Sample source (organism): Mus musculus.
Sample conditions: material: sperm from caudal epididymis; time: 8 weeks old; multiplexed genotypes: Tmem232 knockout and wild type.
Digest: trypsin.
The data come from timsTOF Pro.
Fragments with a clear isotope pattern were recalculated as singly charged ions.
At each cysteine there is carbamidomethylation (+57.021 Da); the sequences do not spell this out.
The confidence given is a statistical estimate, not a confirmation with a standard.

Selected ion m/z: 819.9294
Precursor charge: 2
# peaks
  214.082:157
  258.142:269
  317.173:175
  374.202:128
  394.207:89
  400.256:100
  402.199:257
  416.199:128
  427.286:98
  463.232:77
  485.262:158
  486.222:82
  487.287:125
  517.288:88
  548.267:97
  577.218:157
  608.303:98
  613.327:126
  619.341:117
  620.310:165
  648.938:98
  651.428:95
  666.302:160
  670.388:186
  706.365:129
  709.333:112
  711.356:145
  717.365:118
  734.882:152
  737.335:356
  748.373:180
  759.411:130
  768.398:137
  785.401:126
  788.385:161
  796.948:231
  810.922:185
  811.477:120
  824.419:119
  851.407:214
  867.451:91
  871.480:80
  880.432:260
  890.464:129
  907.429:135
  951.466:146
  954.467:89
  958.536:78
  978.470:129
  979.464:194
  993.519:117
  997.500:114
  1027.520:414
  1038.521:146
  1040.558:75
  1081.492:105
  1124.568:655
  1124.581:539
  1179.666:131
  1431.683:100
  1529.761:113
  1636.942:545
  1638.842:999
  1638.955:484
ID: AVSSGLPHMIEELQK
Assignment confidence: 99%
Modifications: none
Chemical formula: C71H119N19O23S
Monoisotopic mass: 1637.8447 Da
Explained intensity: 34%
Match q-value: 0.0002
Protein match: Cullin-2 (Cul2, Q9D4H8)
Measured neutral mass: 1637.844 Da
Stretches of unproven order: A1-V2, S4-G5, E12-K15
Marked peaks:
258.142,b3
374.202,a5
402.199,b5
485.262,internal IEEL
517.288,y4
619.341,y10^2
734.882,y13^2
759.411,y6
810.922,parent-H2O^2
880.432,b9
890.464,y7
993.519,b10
1027.520,y8
1124.581,y9
1638.842,parent